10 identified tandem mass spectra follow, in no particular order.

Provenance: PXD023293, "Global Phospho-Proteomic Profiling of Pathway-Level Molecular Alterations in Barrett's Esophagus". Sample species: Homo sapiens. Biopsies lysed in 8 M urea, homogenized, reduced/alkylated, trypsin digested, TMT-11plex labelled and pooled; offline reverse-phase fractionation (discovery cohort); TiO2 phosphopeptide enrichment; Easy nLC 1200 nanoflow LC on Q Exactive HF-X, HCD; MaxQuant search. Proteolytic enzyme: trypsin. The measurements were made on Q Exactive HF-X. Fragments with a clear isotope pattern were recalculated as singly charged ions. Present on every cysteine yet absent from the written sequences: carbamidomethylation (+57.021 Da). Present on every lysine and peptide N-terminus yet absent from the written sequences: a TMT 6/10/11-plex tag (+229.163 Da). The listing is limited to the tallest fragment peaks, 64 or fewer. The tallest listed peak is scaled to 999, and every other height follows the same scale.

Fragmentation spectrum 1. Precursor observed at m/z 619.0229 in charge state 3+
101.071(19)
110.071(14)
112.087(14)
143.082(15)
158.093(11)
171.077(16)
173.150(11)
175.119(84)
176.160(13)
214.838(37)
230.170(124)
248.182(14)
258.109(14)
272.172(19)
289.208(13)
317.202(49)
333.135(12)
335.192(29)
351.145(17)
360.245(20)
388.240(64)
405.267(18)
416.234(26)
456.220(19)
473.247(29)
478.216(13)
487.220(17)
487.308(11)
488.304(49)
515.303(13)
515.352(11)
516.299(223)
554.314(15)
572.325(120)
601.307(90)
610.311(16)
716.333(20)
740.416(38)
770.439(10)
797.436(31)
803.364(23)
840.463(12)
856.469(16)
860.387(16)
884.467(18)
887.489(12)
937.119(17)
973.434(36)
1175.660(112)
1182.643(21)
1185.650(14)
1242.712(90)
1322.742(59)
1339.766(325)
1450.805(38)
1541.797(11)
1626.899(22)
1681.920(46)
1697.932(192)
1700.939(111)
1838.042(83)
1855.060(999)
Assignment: SAQPPGNSQNIKR
How sure: 90%
Other contenders: n/a
Ions assigned: precursor (1855.06); y10 (1339.77); b3 (516.30); tag ion (230.17); y9 (1242.71); y1 (175.12); b2 (388.24); y10-NH3 (1322.74); a3 (488.30); b1 (317.20); y11-NH3 (1450.81); a2 (360.25); imm(Q) (101.07); imm(R-NH3) (112.09); a1 (289.21); y1-NH3 (158.09); y2-NH3 (515.35)

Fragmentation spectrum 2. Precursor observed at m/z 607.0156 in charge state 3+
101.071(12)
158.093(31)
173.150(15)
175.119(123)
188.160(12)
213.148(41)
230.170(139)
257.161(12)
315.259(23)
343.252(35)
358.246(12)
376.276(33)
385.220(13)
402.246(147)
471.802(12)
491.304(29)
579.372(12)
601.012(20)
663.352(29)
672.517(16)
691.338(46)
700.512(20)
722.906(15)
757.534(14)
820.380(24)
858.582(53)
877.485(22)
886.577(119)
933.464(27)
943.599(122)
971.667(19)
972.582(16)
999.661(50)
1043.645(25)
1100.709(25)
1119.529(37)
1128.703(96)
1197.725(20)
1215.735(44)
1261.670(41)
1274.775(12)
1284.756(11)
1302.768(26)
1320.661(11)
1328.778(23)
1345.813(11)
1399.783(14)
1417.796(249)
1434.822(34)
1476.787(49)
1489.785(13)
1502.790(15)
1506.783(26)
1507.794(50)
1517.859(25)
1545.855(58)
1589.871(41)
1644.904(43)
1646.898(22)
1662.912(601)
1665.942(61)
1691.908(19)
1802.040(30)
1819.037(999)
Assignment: LKGELESSDQVR
How sure: 99%
Other contenders: n/a
Ions assigned: precursor (1819.04); b9 (1417.80); y3 (402.25); tag ion (230.17); y1 (175.12); b4 (886.58); b6 (1128.70); b10 (1545.86); a4 (858.58); b5 (999.66); y11 (1476.79); y6 (691.34); b7 (1215.74); y10 (1119.53); b1 (343.25); y1-NH3 (158.09); y8 (933.46); b8 (1302.77); a10 (1517.86); a6 (1100.71); y7 (820.38); a1 (315.26); precursor-H2O 3+ (601.01); b7-H2O (1197.73); b2 (700.51); a5 (971.67); a2 (672.52); b3 (757.53); b9-H2O (1399.78); y3-NH3 (385.22); imm(Q) (101.07); y2-NH3 (257.16); a8 (1274.78); b8-H2O (1284.76)

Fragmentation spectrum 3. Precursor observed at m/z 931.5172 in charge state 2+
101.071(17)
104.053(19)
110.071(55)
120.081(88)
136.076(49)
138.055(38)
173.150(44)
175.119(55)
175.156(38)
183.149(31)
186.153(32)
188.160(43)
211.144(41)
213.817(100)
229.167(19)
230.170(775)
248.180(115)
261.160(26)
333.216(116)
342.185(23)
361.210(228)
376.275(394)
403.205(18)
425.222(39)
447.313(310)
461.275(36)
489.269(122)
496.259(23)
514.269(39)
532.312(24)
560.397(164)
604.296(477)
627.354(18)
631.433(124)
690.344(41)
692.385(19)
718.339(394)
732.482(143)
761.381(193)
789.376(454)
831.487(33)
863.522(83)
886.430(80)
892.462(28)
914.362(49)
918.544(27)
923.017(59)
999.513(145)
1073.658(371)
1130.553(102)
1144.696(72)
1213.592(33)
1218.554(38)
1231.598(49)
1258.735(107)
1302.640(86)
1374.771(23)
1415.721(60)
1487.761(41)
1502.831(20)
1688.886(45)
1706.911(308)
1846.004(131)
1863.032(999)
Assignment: MQDNAPLMTALAK
How sure: 99%
Other contenders: n/a
Ions assigned: tag ion (230.17); b3 (604.30); b5 (789.38); y1 (376.28); b4 (718.34); y8 (1073.66); y2 (447.31); b1 (361.21); a5 (761.38); y3 (560.40); b7 (999.51); y5 (732.48); y4 (631.43); b2 (489.27); a1 (333.22); y10 (1258.74); b8 (1130.55); b10 (1302.64); y6 (863.52); b6 (886.43); y9 (1144.70); b11 (1415.72); b9 (1231.60); int(PL) (211.14); a4 (690.34); int(PLMTA) (514.27); a2 (461.28); b9-H2O (1213.59); int(PL-CO) (183.15); int(PLM) (342.19); imm(M) (104.05); int(PLMTAL) (627.35); imm(Q) (101.07)

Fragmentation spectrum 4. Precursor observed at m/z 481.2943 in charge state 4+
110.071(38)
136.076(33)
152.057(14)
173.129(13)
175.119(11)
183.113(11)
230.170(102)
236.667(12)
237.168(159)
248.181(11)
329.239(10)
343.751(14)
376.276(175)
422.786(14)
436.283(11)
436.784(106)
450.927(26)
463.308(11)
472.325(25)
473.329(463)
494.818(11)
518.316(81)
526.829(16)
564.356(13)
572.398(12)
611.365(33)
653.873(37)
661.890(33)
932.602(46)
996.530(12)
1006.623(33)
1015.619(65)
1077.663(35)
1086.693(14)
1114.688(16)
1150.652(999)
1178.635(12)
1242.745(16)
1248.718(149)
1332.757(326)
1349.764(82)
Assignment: VKGEYDVTVPK
How sure: 99%
Other contenders: n/a
Ions assigned: b6 (1150.65); y2 (473.33); b8-H2O (1332.76); y1 (376.28); y2 2+ (237.17); b4 2+ (436.78); tag ion (230.17); b5 2+ (518.32); imm(Y) (136.08); b2 2+ (343.75); y3 (572.40); b1 (329.24)

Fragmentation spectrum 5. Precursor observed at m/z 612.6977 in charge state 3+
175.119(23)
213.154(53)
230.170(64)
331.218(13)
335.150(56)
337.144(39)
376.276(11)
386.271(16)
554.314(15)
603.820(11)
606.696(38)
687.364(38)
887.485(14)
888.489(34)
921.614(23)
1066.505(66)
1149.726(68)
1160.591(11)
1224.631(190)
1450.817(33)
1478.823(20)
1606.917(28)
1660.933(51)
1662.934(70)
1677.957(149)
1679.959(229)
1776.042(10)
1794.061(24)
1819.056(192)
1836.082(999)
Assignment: RGEDVETSKK
How sure: 90%
Other contenders: n/a
Ions assigned: precursor (1836.08); y6 (1149.73); tag ion (230.17); b4 (687.36); precursor-H2O 3+ (606.70); y9 (1450.82); y4 (921.61); b1 (386.27); y1 (376.28)

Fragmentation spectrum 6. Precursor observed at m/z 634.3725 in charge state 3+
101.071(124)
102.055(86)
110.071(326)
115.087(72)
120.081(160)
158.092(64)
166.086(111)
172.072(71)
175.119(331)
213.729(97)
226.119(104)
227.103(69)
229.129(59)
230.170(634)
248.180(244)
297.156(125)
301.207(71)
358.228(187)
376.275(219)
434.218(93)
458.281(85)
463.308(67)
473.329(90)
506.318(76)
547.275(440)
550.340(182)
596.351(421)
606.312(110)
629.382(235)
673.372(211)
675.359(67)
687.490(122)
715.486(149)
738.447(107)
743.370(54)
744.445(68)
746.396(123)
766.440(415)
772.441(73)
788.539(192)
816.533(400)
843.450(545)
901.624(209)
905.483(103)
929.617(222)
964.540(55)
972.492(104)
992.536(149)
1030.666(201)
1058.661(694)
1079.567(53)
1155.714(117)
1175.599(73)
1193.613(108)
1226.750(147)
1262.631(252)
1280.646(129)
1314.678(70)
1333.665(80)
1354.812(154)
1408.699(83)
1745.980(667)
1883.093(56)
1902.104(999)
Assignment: KGATLEPAQLGMAR
How sure: 99%
Other contenders: n/a
Ions assigned: b6 (1058.66); tag ion (230.17); y8 (843.45); b4 (816.53); y1 (175.12); b5 (929.62); a5 (901.62); a6 (1030.67); a4 (788.54); b9 (1354.81); b3 (715.49); b8 (1226.75); int(PAQ) (297.16); imm(Q) (101.07); y7 (746.40); a3 (687.49); b7 (1155.71); y9 (972.49); y4 (434.22); imm(E) (102.06); y13 (1314.68); y6 (675.36); y1-NH3 (158.09); y2-NH3 (229.13)

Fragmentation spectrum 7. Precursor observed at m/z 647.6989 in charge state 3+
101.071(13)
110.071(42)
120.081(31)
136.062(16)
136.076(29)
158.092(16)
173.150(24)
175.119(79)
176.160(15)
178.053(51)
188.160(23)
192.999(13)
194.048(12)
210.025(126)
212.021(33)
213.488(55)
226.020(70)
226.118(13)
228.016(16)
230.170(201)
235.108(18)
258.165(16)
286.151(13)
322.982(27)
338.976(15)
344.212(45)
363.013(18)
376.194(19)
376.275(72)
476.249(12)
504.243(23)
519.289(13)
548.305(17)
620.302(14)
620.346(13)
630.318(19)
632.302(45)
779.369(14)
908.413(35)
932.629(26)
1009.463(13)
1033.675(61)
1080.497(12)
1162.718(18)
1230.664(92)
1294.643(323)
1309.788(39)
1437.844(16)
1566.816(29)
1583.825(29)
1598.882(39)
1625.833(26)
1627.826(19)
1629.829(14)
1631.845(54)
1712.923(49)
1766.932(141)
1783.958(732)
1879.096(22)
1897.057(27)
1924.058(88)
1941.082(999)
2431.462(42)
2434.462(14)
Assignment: NCQFETAQKK
How sure: 90%
Other contenders: n/a
Ions assigned: precursor (1941.08); tag ion (230.17); y1 (376.28); y5 (1033.68); b1 (344.21); b3 (632.30); y7 (1309.79); b5 (908.41); imm(F) (120.08); y4 (932.63); b2 (504.24); y6 (1162.72); y8 (1437.84); b4 (779.37); b6 (1009.46); imm(Q) (101.07); a2 (476.25); b7 (1080.50)

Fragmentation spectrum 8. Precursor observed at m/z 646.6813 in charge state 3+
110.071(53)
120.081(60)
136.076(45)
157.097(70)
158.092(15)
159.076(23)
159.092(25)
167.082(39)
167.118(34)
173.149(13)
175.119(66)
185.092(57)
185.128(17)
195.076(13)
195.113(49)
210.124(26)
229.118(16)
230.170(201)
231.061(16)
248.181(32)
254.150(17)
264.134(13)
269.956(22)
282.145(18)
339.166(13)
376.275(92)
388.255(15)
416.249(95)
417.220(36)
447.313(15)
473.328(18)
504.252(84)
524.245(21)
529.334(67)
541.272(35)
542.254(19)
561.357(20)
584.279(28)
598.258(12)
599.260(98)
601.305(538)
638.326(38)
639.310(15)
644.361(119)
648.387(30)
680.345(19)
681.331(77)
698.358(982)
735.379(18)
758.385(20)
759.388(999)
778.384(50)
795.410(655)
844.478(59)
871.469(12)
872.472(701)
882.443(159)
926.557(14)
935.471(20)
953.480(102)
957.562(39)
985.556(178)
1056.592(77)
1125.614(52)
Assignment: WLDDLLASPPPSGGGAR
How sure: 99%
Other contenders: n/a
Ions assigned: b4 (759.39); y8 (698.36); b5 (872.47); y9 (795.41); y7 (601.31); tag ion (230.17); b6 (985.56); y10 (882.44); b3 (644.36); y11 (953.48); b1 (416.25); y6 (504.25); y8-NH3 (681.33); b7 (1056.59); int(SP-CO) (157.10); b2 (529.33); y1 (175.12); a5 (844.48); int(SP) (185.09); b8-H2O (1125.61); y9-NH3 (778.38); int(PP) (195.11); a6 (957.56); int(SP-H2O) (167.08); y5 (417.22); int(PP-CO) (167.12); y7-NH3 (584.28); imm(W) (159.09); int(AS) (159.08); y11-H2O (935.47); y8-H2O (680.35); int(SPP) (282.15); int(LA) (185.13); int(DD) (231.06); int(LD) (229.12); y1-NH3 (158.09); a1 (388.26); int(SPP-H2O) (264.13); int(PPSG) (339.17)

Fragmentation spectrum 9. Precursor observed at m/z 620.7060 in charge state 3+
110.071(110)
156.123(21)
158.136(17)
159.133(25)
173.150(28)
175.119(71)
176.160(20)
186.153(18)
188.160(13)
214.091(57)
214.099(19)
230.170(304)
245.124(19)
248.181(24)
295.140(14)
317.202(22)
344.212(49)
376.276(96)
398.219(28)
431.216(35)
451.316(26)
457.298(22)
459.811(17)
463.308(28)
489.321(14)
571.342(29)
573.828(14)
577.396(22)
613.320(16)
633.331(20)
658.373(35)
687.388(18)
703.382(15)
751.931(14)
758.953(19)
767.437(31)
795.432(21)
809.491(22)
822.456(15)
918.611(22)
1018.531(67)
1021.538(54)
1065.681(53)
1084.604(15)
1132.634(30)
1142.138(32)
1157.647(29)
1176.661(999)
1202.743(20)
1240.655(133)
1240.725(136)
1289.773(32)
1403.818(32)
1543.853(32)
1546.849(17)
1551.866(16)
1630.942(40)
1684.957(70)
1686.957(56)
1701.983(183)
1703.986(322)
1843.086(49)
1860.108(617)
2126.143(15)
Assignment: NINSHFANKK
How sure: 90%
Other contenders: n/a
Ions assigned: precursor (1860.11); tag ion (230.17); imm(H) (110.07); y1 (376.28); y5 (1065.68); b1 (344.21); b4 (658.37); y7 (1289.77); y8 (1403.82); a5 (767.44); b3 (571.34); b5 2+ (398.22); y4 (918.61); b2 (457.30); b5 (795.43); y6 (1202.74); y9 2+ (758.95); y4 2+ (459.81)

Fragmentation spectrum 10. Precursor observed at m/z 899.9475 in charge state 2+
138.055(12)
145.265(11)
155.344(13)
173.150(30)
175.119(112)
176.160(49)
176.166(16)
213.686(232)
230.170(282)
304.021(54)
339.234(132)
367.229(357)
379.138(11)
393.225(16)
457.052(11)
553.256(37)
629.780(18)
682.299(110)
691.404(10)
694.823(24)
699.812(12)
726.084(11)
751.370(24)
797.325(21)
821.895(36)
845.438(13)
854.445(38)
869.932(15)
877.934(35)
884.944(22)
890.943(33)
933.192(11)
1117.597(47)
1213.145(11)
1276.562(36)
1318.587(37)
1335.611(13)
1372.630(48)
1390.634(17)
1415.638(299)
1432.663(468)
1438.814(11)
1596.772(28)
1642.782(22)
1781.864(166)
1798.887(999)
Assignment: HPPSPTRDECFAR
How sure: 99%
Other contenders: n/a
Ions assigned: precursor (1798.89); y12 (1432.66); b1 (367.23); y12-NH3 (1415.64); tag ion (230.17); a1 (339.23); y1 (175.12); y5 (682.30); b8 (1117.60); y11-NH3 (1318.59); y4 (553.26); precursor-H2O 2+ (890.94); y6 (797.33); y3 (393.23); y11 (1335.61)